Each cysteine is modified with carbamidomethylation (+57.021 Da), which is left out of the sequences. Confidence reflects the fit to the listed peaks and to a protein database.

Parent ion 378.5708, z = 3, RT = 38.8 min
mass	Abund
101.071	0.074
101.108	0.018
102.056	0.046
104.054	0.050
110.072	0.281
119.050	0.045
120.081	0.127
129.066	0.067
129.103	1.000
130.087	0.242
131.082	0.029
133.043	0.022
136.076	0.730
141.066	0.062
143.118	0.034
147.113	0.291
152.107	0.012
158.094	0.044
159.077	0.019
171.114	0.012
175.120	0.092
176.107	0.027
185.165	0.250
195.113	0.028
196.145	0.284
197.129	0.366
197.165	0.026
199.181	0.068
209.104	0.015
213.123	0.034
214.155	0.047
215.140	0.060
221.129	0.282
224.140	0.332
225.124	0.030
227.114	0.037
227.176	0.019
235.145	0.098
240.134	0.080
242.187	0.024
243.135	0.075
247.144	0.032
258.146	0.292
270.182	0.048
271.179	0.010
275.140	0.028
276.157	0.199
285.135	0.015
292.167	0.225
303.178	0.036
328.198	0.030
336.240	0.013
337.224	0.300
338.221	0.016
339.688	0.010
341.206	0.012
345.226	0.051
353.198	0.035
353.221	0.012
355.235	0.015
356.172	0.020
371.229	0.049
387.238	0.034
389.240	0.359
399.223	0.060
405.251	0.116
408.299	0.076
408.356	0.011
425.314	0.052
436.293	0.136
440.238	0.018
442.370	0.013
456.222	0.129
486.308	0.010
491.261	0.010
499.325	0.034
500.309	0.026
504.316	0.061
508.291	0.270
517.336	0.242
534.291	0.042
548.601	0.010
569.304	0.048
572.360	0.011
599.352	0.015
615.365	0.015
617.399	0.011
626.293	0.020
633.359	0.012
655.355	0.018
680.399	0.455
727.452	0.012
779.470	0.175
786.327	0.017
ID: QLLVYKIEK, 99%
Elemental formula: C54H92N12O14
Theoretical neutral mass: 1132.6856 Da
Intensity explained: 61%
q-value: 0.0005
Protein match: Lipoprotein (FUT82_09020, A0A0B7GX95)
Location: 177-185
Neutral mass: 1132.691 Da
Stretches of unproven order: Q1-L3
Fragment assignments: 101.071 [a1], 101.108 [immonium K], 102.056 [immonium E], 129.103 [y1-H2O], 130.087 [y1-NH3], 136.076 [immonium Y], 147.113 [y1], 199.181 [internal LL-CO], 214.155 [a2], 215.140 [internal IE-CO], 224.140 [b2-H2O], 225.124 [b2-NH3], 227.176 [internal LL], 242.187 [internal KI], 243.135 [internal IE], 258.146 [y2-H2O], 276.157 [y2], 292.167 [internal YK], 337.224 [b3-H2O], 355.235 [b3], 371.229 [y3-H2O], 389.240 [y3], 405.251 [internal YKI], 436.293 [b4-H2O], 499.325 [y4-H2O], 500.309 [y4-NH3], 504.316 [internal LVYK], 517.336 [y4], 534.291 [internal YKIE], 599.352 [b5-H2O], 680.399 [y5], 727.452 [b6-H2O], 779.470 [y6]

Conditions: Enzymatic digestion was performed using trypsin. The mass spectrometer was Q Exactive.